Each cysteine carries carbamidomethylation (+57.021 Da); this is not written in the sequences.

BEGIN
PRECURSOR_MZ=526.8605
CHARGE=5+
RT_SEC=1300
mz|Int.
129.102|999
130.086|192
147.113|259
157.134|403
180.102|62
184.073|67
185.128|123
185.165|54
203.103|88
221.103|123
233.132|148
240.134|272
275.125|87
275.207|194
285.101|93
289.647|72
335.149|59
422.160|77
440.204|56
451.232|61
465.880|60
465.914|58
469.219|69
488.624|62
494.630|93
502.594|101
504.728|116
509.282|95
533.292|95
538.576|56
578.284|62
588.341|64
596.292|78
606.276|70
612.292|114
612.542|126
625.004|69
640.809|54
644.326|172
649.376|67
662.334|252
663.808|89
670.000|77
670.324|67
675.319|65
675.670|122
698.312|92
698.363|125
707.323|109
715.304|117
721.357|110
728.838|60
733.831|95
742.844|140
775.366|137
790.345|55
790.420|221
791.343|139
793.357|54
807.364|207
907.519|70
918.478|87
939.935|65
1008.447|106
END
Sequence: ALM(ox)HHPDRHSGASAEVQKEEEKK
Posterior probability: 99%
Also possible: none close
Formula: C109H176N36O38S; Theoretical neutral mass: 2629.2667 Da; Error: -0.2 ppm; Share of listed intensity explained: 55%; From protein: DnaJ homolog subfamily C member 7 (DNAJC7, Q99615); Protein positions: 405-427; Protein's organism: Homo sapiens; Neutral mass: 2629.266 Da; Order taken from the database: A1-L2, M3-H4, P6-A12, Q17-K18
Labelled peaks: 147.113 [y1+ +K], 275.207 [y2+ +K], 533.292 [y4+ +EE], 662.334 [y5+ +E], 918.478 [y7+ +QK], 509.282 [y8++ +V], 675.670 [y18+++], 721.357 [y19+++ +H], 185.128 [b2+ +AL], 469.219 [b4+ +M(ox)H], 606.276 [b5+ +H], 663.808 [b12++], 707.323 [b13++ +S], 742.844 [b14++ +A], 807.364 [b15++ +E], 538.576 [b15+++], 129.102 [y1-H2O+], 130.086 [y1-NH3+], 644.326 [y5-H2O+], 451.232 [y7-NH3++], 733.831 [b14-H2O++], 157.134 [a2+], 578.284 [a5+], 275.125 [internal HH], 285.101 [internal M(ox)H], 422.160 [internal M(ox)HH]

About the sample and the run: Sample species: Homo sapiens. Conditions of this sample: clinical group: histologically normal; time: fetal; material: liver; extract: basic reversed-phase peptide fractionation; method: basic reversed-phase fractionation, LTQ Orbitrap Elite; fraction: 17. The digestion used trypsin. Note that fragmentation was by HCD.